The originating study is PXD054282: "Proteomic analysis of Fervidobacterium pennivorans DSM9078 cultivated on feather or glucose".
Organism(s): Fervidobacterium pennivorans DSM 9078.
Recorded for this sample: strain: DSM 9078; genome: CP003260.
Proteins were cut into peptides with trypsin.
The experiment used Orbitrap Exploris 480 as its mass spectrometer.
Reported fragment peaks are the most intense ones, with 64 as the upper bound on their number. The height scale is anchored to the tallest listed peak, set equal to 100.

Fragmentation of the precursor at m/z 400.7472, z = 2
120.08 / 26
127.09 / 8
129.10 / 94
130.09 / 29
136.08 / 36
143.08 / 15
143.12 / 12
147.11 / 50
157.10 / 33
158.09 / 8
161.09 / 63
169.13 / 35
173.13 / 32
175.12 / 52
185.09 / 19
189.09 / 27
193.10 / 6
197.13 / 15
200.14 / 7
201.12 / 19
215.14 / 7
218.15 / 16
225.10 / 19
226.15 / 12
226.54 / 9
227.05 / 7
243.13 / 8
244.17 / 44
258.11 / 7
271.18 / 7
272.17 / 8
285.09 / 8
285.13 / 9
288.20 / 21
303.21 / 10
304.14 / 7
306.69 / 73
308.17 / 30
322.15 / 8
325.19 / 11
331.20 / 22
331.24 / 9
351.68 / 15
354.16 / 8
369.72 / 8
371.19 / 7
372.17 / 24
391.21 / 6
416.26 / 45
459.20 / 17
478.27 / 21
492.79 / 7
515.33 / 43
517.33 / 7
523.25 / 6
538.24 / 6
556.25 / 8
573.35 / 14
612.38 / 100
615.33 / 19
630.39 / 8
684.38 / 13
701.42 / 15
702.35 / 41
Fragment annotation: 129.10 y1-H2O | 130.09 y1-NH3 | 147.11 y1 | 200.14 a2 | 201.12 y2-NH3 | 218.15 y2 | 331.24 y3 | 573.35 y5
Best candidate: NIIELAK, probability 60%; alternatively none of these, probability 40%
Observed mass: 799.480 Da